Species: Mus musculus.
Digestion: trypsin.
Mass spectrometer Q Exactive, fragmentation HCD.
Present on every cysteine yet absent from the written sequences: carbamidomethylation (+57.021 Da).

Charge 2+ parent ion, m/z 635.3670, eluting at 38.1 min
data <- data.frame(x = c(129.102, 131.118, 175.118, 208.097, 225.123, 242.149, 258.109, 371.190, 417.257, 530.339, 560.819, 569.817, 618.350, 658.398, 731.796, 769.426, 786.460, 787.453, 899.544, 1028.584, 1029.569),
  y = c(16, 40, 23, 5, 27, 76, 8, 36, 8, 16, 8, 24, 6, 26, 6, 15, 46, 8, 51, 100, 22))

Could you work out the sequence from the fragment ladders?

In neutral form, the 2+ precursor at m/z 635.3670 has a mass of 1268.719 Da.

y series (read from the C-terminus; start 19.018, water plus a proton):
y1 175.118: +156.100 = R
y? 417.257: +242.139 = a gap that could be E + L/I, or K + N
y? 530.339: +113.082 = L/I
y? 658.398: +128.059 = Q
y? 786.460: +128.062 = Q
y? 899.544: +113.084 = L/I
y? 1028.584: +129.040 = E
Step from the final y ion to the whole peptide (MH+): 241.14 = a gap that could be L/I + Q

Start at 1.007 (a proton) and follow the b series from the N-terminus:
b2 242.149: +241.142 = a gap that could be L/I + Q
b3 371.190: +129.041 = E

Together the steps give [241.142 Da]ELQQL[242.139 Da]R, with each open stretch written as its mass. Each L may be isoleucine.

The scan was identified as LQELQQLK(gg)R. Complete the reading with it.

241.142 Da is LQ, whose residues add up to 241.143.
242.139 Da is K(gg), whose residues add up to 242.138.
Whole peptide: calculated 1268.720 Da, measured 1268.719.

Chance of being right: 99%
Labelled peaks:
* 175.12 = y1
* 225.12 = b2-NH3
* 242.15 = b2
* 258.11 = int(QE)
* 371.19 = b3
* 417.26 = y2
* 530.34 = y3
* 569.82 = y8-H2O^2
* 658.40 = y4
* 769.43 = y5-NH3
* 786.46 = y5
* 899.54 = y6
* 1028.58 = y7